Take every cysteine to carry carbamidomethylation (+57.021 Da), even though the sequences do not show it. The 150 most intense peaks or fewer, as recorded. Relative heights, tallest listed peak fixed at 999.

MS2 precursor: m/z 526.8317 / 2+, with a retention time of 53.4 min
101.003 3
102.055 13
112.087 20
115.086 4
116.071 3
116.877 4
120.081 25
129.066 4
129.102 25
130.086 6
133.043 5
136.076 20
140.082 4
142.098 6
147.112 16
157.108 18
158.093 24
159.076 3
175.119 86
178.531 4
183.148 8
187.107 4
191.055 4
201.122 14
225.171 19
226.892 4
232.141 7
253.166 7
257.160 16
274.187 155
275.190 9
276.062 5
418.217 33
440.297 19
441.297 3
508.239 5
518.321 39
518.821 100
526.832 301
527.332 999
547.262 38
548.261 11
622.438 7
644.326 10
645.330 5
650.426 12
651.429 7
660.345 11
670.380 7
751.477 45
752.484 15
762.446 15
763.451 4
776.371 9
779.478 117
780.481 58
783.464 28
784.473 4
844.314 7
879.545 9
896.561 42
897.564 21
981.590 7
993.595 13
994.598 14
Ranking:
1) RIIGPIEVR (prob. 99%)
Formula: C47H85N15O12
Calculated mass: 1051.6502 Da
Bonds covered: 7 of 8
From protein: Male fertility factor kl3 (kl-3, A8Y5B7)
Annotation: 175.119 [y1+], 274.187 [y2+], 670.380 [y6+], 783.464 [y7+], 896.561 [y8+], 440.297 [b4+], 650.426 [b6+], 779.478 [b7+], 157.108 [y1-H2O+], 158.093 [y1-NH3+], 257.160 [y2-NH3+], 879.545 [y8-NH3+], 253.166 [b2-NH3+], 762.446 [b7-NH3+], 622.438 [a6+], 751.477 [a7+], 518.321 [precursor-NH3++], 526.832 [precursor++], 102.055 [Imm-E], 112.087 [Imm-R-NH3], 275.190 [y2+ iso1], 441.297 [b4+ iso1], 651.429 [b6+ iso1], 752.484 [a7+ iso1], 763.451 [b7-NH3+ iso1], 780.481 [b7+ iso1], 784.473 [y7+ iso1], 897.564 [y8+ iso1]

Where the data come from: Sample source (organism): Drosophila melanogaster. Experimental condition: strain: w1118; material: sperm from seminal vesicles; time: 7 days old; medium: cornmeal medium. enzyme=trypsin. The spectra were recorded on Q Exactive.